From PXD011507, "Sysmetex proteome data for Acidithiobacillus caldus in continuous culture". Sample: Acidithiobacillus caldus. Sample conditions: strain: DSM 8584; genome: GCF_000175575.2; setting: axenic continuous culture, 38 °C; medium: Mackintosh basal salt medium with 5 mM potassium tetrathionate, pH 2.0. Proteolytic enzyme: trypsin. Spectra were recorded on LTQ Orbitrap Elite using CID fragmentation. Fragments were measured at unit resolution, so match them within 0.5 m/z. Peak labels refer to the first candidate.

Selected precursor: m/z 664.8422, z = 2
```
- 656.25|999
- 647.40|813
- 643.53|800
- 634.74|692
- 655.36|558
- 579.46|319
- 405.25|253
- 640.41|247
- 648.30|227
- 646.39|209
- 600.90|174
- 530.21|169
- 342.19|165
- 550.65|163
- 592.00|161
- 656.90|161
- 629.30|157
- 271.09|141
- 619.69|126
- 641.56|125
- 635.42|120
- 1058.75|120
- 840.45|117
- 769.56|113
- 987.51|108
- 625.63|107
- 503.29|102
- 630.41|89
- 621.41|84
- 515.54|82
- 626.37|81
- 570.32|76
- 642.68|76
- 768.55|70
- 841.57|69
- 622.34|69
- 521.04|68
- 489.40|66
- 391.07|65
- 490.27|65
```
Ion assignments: y4 (503.29), y5 (640.41), y7 (840.45), y8 (987.51), y10^2 (579.46), b2 (271.09), b3 (342.19), b4 (489.40), b10^2 (592.00), y10-H2O^2 (570.32), p-H2O^2 (656.25), y5 isotope (641.56), y7 isotope (841.57)
Call: [Carbamyl]-QVAFAEHAREK
P(correct): 90%
Modifications: carbamylation on the N-terminus | Molecular formula: C57H89N19O18 | Calculated monoisotopic mass: 1327.6633 Da | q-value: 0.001 | From protein: Chaperonin GroEL (groEL, A0A1E7YW66) | Position in protein: 5-15 | Species: Acidithiobacillus caldus